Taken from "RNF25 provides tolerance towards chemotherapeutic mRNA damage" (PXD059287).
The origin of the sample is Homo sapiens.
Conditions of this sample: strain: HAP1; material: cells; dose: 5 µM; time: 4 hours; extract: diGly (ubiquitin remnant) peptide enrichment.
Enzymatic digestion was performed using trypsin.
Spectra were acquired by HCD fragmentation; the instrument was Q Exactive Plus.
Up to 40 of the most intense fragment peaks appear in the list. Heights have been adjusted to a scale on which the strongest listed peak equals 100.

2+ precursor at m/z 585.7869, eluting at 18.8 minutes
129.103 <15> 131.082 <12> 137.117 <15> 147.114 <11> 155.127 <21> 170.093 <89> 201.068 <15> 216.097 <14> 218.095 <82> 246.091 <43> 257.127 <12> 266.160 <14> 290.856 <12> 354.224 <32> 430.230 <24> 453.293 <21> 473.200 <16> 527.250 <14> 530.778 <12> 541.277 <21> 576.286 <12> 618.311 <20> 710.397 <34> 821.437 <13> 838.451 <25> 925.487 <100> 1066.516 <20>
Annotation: y1-H2O at 137.117, y1 at 155.127, internal SQ at 216.097, a2 at 218.095, b2 at 246.091, y2-NH3 at 266.160, y3 at 354.224, y4 at 453.293, internal SQEQ at 473.200, y6 at 710.397, y7-NH3 at 821.437, y7 at 838.451, y8 at 925.487
Candidates:
* NMSQEQVAQK(+8) 99%
Elemental formula: C40[13C]6H79N13[15N]2O18S
Monoisotopic mass: 1169.5590 Da
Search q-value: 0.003
Source protein: Nondiscriminating glutamyl-tRNA synthetase EARS2, mitochondrial (EARS2, Q5JPH6)
Position in protein: 169-178
Organism: Homo sapiens
Residues whose order the peaks leave open: N1-M2, E5-Q6, A8-Q9